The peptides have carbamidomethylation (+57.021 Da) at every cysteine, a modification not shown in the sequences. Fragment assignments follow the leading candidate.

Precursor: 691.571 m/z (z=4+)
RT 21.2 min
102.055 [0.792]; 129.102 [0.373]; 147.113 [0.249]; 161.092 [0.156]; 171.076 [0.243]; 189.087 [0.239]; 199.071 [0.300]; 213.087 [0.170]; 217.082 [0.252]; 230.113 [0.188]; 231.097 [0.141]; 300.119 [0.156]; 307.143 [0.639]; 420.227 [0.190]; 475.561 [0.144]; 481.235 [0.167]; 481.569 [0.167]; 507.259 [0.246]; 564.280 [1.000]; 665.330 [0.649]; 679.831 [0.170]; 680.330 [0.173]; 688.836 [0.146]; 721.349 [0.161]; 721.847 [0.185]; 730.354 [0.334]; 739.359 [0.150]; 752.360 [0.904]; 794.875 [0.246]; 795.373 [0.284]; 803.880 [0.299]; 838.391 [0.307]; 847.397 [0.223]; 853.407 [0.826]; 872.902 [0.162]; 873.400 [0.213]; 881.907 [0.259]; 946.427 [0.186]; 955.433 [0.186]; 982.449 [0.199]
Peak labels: y1 +K (147.113); y2 +C (307.143); y3 +L (420.227); y4 +S (507.259); y5 +G (564.280); y6 +T (665.330); y7 +S (752.360); y8 +T (853.407); y9 +E (982.449); b2 +QT (230.113); b13^2 (688.836); b14^2 +T (739.359); b15^2 +E (803.880); b16^2 +S (847.397); b18^2 +SE (955.433); y1-H2O (129.102); b2-NH3 (213.087); b13-H2O^2 (679.831); b14-H2O^2 (730.354); b15-H2O^2 (794.875); b15-NH3^2 (795.373); b16-H2O^2 (838.391); b17-H2O^2 (881.907); b18-H2O^2 (946.427); int. ST-CO (161.092); int. ST-H2O (171.076); int. ST (189.087); int. TD-H2O (199.071); int. TD (217.082); int. TE (231.097); imm(E) (102.055); b13-H2O^2 M+1 (680.330)
Best match: QTLKDKTGTDSNSTESSETSTGSLCK picked at isotope +1
Certainty: 0.90
Elemental formula: C108H184N32O50S | Calculated monoisotopic mass: 2761.2560 Da | Residues the ladder does not order: Q1-T2, L3-S13

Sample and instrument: Sampled organism(s): Homo sapiens. Experimental condition: method: strong cation exchange fractionation; extract: strong cation exchange peptide fraction; fraction: SCX fraction 4. Proteins were subjected to digestion with trypsin. Fragment ions were generated by HCD.